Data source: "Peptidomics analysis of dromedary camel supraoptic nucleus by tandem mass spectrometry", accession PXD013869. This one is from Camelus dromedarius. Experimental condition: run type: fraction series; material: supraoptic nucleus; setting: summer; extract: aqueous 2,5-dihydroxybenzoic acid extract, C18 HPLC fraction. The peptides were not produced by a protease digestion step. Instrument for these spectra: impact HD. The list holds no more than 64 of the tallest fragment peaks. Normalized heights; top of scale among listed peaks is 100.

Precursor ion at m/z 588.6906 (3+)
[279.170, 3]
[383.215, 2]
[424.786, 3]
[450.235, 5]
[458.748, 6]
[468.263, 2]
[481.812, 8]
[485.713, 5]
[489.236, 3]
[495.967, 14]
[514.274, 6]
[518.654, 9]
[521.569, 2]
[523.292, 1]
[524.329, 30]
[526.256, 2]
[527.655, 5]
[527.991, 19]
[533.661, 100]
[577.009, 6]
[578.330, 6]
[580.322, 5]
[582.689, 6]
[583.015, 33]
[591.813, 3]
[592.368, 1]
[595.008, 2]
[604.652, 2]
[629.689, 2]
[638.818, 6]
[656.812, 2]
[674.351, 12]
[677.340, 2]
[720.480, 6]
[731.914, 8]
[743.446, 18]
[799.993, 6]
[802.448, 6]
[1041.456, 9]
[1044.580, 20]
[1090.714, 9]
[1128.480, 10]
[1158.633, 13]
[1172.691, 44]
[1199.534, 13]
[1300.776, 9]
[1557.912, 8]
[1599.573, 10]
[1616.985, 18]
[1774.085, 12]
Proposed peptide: SSRTLEKNKKKGKIF
Chance of being right: 0.99
Modifications: none; Molecular formula: C78H138N24O22; Intensity explained: 37%; Cleavages seen: 8 of 14; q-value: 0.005; Source protein: Septin (Septin-7, A0A5N4DZ17); Precursor neutral mass: 1763.050 Da; Residues the ladder does not order: S1-E6, G12-K13
What each peak is: 279.170 [y2], 424.786 [y7++], 450.235 [b8-NH3++], 458.748 [b8++], 481.812 [y8++], 578.330 [b10-NH3++], 582.689 [precursor-H2O+++], 583.015 [precursor-NH3+++], 674.351 [b6], 720.480 [y6], 743.446 [b13++], 799.993 [b14++], 802.448 [b7], 1044.580 [b9], 1090.714 [y9], 1172.691 [b10], 1300.776 [b11]